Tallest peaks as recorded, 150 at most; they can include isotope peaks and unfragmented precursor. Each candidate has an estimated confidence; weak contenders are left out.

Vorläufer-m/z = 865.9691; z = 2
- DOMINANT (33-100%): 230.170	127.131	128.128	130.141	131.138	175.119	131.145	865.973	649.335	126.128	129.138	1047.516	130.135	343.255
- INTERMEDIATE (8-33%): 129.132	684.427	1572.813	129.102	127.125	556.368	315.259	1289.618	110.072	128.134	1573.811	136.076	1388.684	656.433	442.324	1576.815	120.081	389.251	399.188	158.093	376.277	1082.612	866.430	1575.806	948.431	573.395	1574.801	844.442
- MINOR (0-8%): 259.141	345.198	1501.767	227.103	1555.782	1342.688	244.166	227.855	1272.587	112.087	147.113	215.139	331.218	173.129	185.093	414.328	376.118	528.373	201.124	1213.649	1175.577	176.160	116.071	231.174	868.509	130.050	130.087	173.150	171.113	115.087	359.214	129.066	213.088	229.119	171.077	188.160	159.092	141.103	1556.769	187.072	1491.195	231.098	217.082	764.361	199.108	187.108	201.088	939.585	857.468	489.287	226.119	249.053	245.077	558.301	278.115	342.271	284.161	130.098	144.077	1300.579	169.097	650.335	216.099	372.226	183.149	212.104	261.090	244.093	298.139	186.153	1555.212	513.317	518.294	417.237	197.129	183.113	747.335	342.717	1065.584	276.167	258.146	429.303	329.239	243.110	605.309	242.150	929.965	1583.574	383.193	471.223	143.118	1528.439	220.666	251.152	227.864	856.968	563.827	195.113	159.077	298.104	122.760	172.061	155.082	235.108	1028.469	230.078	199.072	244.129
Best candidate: [TMT6plex]-LVNQPSVDMELTR
Assignment confidence: high
Formula: C71[13C]4H128N19[15N]O24S | Monoisotopic mass: 1729.9236 Da | Error: +0.1 ppm | Bonds covered: 11 of 12 | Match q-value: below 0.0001 | Protein match: Isochorismatase domain-containing protein 1 (Dmel\CG3663, Q9W127) | Location: 184-196 | Species: Drosophila melanogaster | Residues the ladder does not order: P5-S6
Peak annotations:
112.087  imm R-NH3
126.128  reporter
127.125  reporter
127.131  reporter
128.128  reporter
128.134  reporter
129.132  reporter
129.138  reporter
130.135  reporter
130.141  reporter
131.138  reporter
131.145  reporter
158.093  y1-NH3
169.097  int(SV-H2O)
175.119  y1
185.093  int(PS)
187.108  int(SV)
197.129  int(LT-H2O)
215.139  int(LT)
226.119  int(QP)
230.170  whole tag
231.174  whole tag isotope
243.110  int(NQ)
259.141  y2-NH3
261.090  int(ME)
276.167  y2
284.161  int(PSV)
315.259  a1
343.255  b1
372.226  y3-NH3
376.118  int(DME)
389.251  y3
399.188  int(PSVD)
414.328  a2
442.324  b2
518.294  y4
528.373  a3
556.368  b3
649.335  y5
650.335  y5 isotope
656.433  a4
684.427  b4
747.335  y6-NH3
764.361  y6
856.968  precursor-H2O^2+
857.468  precursor-H2O^2+ isotope
865.973  precursor^2+
868.509  b6
1047.516  y9
1065.584  b8-NH3
1082.612  b8
1175.577  y10
1213.649  b9
1272.587  y11-NH3
1289.618  y11
1342.688  b10
1388.684  y12

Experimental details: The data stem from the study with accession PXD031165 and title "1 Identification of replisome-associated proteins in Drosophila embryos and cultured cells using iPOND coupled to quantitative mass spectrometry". Sampled organism(s): Drosophila melanogaster. Proteins were digested with trypsin. The spectra were recorded with HCD fragmentation.